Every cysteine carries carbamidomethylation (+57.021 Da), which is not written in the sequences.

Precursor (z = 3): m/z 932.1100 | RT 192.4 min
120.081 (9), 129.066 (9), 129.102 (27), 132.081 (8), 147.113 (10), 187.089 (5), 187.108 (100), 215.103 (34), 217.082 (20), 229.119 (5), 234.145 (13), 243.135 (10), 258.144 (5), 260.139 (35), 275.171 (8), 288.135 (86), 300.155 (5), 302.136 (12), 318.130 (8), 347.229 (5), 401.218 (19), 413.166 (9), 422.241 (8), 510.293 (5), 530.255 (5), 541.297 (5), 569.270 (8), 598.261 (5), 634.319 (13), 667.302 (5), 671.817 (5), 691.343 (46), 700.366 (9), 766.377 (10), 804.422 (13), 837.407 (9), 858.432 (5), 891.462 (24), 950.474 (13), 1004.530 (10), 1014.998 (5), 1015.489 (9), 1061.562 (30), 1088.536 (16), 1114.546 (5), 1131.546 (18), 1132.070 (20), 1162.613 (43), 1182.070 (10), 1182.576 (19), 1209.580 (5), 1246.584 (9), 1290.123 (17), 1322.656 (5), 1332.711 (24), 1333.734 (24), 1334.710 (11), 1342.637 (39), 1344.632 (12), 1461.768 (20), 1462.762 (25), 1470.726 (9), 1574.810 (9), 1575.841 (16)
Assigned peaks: 147.113 y1 +K, 234.145 y2 +S, 347.229 y3 +I, 510.293 y4 +Y, 1114.546 y9, 1342.637 y11 +PM, 671.817 y11²⁺, 1470.726 y12 +K, 950.474 y16²⁺, 1131.546 y19²⁺ +SFQ, 1182.070 y20²⁺ +T, 1246.584 y21²⁺ +E, 1290.123 y22²⁺ +S, 215.103 b2 +DV, 302.136 b3 +S, 129.102 y1-H2O, 413.166 b4-H2O, 187.108 a2, 318.130 internal SET, 120.081 Imm-F, 1182.576 y20²⁺ isotope
Ranked matches:
1. DVSETSFQNAMLKPMCETLTYISK isolated at M+1 - 85%
Chemical formula: C120H193N29O41S3; Theoretical neutral mass: 2792.3071 Da; Source protein: E3 ubiquitin-protein ligase listerin (LTN1, O94822); Residues: 1332-1355; Organism: Homo sapiens; Residues whose order the peaks leave open: D1-V2, S6-Q8, N9-L12, P14-M15, C16-T20

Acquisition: Source species: Homo sapiens. Sample details: strain: MCF7; material: cell line. The digesting enzyme was trypsin. Ion dissociation was performed by HCD.